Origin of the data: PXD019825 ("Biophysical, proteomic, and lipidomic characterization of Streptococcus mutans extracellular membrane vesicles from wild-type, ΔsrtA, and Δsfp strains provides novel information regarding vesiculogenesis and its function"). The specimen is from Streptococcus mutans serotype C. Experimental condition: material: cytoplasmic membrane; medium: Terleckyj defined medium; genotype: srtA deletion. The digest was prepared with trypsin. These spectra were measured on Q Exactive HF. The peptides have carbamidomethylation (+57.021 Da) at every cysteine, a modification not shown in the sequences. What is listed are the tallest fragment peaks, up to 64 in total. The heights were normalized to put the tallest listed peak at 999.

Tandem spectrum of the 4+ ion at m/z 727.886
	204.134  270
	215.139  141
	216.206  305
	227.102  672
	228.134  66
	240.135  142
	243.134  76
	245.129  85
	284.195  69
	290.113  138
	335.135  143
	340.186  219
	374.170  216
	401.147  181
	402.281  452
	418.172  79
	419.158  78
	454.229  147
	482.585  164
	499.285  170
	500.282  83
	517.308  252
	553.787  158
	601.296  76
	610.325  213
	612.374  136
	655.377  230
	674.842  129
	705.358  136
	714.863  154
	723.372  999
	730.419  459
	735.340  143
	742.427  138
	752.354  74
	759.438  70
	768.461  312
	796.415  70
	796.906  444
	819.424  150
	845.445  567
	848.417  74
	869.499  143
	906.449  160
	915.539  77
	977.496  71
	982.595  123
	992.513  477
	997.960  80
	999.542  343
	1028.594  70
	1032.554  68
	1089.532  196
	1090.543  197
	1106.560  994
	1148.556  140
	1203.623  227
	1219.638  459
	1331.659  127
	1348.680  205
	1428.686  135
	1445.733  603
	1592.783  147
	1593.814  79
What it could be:
1) GNYTLGVKEQLIFPEINFDNVDKVR (0.99)
Mods: none
Chemical formula: C132H206N34O40
Theoretical neutral mass: 2907.5131 Da
Share of listed intensity explained: 73%
Backbone bonds with an ion: 14 of 24
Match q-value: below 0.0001
Protein: Large ribosomal subunit protein uL5 (rplE, Q8DS25)
Location: 127-151
Organism: Streptococcus mutans
Neutral mass: 2907.515 Da
Peak annotations:
402.281	y3
517.308	y4
730.419	y6
845.445	y7
992.513	y8
1106.560	y9
553.787	y9^2+
1219.638	y10
610.325	y10^2+
1348.680	y11
674.842	y11^2+
1445.733	y12
723.372	y12^2+
482.585	y12^3+
1592.783	y13
796.906	y13^2+
335.135	b3
705.358	b7
1090.543	b10
1203.623	b11
1032.554	b18^2+
500.282	y4-NH3
1089.532	y9-NH3
1331.659	y11-NH3
1428.686	y12-NH3
714.863	y12-NH3^2+
418.172	b4-H2O
419.158	b4-NH3
215.139	int. TL
227.102	int. PE
228.134	int. IN
243.134	int. EI
245.129	int. FP
340.186	int. PEI
374.170	int. FPE
454.229	int. PEIN
499.285	int. KEQL
601.296	int. PEINF
Likely also present: ADKFSWISTGGGASMELLEGK (3+), giving y2 204.134, b6 735.340, y7 819.424, y9 977.496, y12 1148.556